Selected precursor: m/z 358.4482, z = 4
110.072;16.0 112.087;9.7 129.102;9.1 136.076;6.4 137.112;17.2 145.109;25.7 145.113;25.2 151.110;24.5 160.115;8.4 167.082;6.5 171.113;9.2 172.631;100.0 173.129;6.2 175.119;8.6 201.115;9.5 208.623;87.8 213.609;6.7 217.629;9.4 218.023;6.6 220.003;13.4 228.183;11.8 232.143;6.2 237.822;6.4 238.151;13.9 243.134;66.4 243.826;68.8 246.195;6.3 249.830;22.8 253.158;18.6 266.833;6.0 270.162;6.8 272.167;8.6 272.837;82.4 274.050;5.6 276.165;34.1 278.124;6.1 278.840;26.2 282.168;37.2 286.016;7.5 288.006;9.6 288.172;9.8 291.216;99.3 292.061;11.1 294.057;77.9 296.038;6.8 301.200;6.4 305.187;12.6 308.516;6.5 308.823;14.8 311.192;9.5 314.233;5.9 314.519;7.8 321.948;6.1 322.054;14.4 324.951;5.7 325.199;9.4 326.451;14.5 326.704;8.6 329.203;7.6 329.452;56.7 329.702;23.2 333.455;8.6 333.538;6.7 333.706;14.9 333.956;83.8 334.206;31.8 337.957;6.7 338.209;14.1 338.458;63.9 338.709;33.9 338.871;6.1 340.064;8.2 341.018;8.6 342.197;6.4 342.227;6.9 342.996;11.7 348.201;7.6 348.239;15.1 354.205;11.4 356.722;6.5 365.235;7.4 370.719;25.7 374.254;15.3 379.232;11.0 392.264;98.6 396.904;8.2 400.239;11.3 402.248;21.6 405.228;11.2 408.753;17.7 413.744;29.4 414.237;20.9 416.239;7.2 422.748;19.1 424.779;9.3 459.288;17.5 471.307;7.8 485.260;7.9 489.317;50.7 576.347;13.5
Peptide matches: {"[iTRAQ4plex]-RDS[Phospho]K[iTRAQ4plex]SPTK[iTRAQ4plex]": 0.95}
Elemental formula: C49[13C]9H104N16[15N]3O20P; Matched intensity: 34%; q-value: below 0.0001; Neutral mass: 1429.764 Da; Order taken from the database: none
Assigned peaks: {"y1": 291.22, "y2": 392.26, "y3": 489.32, "y4": 576.35, "y5++": 424.78, "b1++": 151.11, "b2": 416.24, "b2++": 208.62, "y2-H2O": 374.25, "y3-H2O": 471.31, "y6-H3PO4++": 459.29, "b3-H3PO4": 485.26, "b3-H3PO4++": 243.13, "b4-H3PO4++": 379.23, "b5-H3PO4++": 422.75, "parent-H3PO4++++": 333.96, "imm. R-NH3": 112.09, "whole tag": 145.11, "parent-H3PO4++++ 13C": 334.21}

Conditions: Sample from Mus musculus. Sample details: material: primary astrocytes; extract: singly phosphorylated peptides; fraction: 2. Peptides were produced with trypsin as the protease. Instrument for these spectra: Q Exactive.